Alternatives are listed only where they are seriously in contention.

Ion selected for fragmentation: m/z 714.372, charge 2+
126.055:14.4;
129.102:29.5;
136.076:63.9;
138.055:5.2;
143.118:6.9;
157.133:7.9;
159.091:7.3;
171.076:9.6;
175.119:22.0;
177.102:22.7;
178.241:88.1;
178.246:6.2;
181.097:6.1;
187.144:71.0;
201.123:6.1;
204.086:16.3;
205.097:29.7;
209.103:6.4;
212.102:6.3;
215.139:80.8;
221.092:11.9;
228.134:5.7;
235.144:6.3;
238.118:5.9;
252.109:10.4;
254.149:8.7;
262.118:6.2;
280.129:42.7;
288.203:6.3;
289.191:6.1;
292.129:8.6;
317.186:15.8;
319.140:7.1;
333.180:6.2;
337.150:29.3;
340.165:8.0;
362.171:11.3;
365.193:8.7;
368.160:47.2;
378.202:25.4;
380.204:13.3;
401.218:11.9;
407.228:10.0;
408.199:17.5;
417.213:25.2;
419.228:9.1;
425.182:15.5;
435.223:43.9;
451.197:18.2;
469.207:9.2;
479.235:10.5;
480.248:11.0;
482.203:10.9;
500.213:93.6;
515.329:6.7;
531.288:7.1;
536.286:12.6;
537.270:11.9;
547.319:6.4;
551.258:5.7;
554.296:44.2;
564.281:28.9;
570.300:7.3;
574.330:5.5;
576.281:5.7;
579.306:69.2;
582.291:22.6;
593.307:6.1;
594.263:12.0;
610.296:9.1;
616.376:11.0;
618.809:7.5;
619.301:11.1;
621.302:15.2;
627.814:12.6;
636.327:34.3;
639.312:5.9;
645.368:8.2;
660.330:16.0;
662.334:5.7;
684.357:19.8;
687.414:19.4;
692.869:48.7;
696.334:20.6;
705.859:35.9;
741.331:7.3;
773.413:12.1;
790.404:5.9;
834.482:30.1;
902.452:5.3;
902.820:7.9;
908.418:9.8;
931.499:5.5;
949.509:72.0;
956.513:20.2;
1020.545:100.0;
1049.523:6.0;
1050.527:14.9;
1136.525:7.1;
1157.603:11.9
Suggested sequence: (carb)-INHADFATVQLR
Estimated confidence: 0.85
Also possible: something unlisted, probability 0.15
PTMs: carbamylation on the N-terminus
Explained intensity: 29%
Bond coverage: 10 of 11
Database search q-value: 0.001
Residues the ladder does not order: V9-Q10
Fragment annotation: y_9 at 1020.545; y_8 at 949.509; y_10 2+ at 579.306; parent-NH3 2+ at 705.859; y_11 2+ at 636.327; y_7 at 834.482; a_1 at 129.102; y_1 at 175.119; y_6 at 687.414; b_3 at 408.199; a_3 at 380.204; y_11-NH3 2+ at 627.814; b_5 at 594.263; y_10 at 1157.603; y_5 at 616.376; b_4 at 479.235; int FATV at 419.228; b_11-NH3 2+ at 618.809; y_10-H2O 2+ at 570.300; b_6 at 741.331; y_4 at 515.329; y_2 at 288.203; y_8-H2O at 931.499

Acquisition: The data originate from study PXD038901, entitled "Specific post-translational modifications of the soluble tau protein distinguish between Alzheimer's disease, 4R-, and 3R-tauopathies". The sample material stems from Homo sapiens. Sample details: material: post mortem brain cortex. Protease: trypsin. Tandem mass spectra were obtained on Orbitrap Fusion Lumos by means of HCD fragmentation.